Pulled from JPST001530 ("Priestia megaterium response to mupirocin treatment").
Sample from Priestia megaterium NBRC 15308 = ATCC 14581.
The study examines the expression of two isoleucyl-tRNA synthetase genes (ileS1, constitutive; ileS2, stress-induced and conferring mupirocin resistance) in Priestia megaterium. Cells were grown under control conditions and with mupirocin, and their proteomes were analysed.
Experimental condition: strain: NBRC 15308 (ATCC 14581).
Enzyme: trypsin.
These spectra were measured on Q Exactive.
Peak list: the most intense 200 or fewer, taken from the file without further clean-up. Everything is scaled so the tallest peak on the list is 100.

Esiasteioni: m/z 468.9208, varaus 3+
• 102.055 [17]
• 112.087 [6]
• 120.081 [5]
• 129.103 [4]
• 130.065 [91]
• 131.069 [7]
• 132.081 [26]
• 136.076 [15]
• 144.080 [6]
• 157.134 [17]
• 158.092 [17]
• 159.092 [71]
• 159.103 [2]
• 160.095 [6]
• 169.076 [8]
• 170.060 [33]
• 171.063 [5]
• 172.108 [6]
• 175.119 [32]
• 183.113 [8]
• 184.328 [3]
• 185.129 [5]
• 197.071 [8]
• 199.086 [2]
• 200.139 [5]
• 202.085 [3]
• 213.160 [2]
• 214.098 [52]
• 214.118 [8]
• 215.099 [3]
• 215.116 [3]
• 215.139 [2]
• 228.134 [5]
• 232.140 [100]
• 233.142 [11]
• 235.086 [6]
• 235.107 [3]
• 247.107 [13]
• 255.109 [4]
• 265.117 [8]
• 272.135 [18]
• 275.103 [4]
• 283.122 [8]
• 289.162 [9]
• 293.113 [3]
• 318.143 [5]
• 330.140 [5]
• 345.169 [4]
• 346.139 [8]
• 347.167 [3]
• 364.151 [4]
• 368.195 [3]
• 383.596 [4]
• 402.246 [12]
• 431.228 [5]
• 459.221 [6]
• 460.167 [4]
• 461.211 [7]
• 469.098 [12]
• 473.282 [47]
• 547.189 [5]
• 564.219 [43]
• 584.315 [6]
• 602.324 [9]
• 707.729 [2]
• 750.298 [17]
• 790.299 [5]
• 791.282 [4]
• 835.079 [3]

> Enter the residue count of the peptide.
It contains 12 residues.

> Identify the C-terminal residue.
Arginine (R).

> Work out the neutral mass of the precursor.
1403.741 Da, calculated as (m/z − 1.00728) × 3.

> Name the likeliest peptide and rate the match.
EYAIVNLEALNR
Assignment confidence: firm

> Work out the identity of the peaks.
| m/z | ion |
|---|---|
| 175.119 | y1 |
| 289.162 | y2 |
| 402.246 | y3 |
| 473.282 | y4 |
| 602.324 | y5 |
| 293.113 | b2 |
| 364.151 | b3 |
| 158.092 | y1-NH3 |
| 272.135 | y2-NH3 |
| 584.315 | y5-H2O |
| 275.103 | b2-H2O |
| 346.139 | b3-H2O |
| 459.221 | b4-H2O |
| 102.055 | a1 |
| 265.117 | a2 |
| 112.087 | imm(R-NH3) |
| 136.076 | imm(Y) |

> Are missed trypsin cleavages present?
No site was missed.

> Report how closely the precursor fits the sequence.
Theoretical m/z 468.9209; mass error -0.2 ppm.

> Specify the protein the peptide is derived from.
Large ribosomal subunit protein uL15 (rplO, A0A0B6AQF7), residues 73 to 84.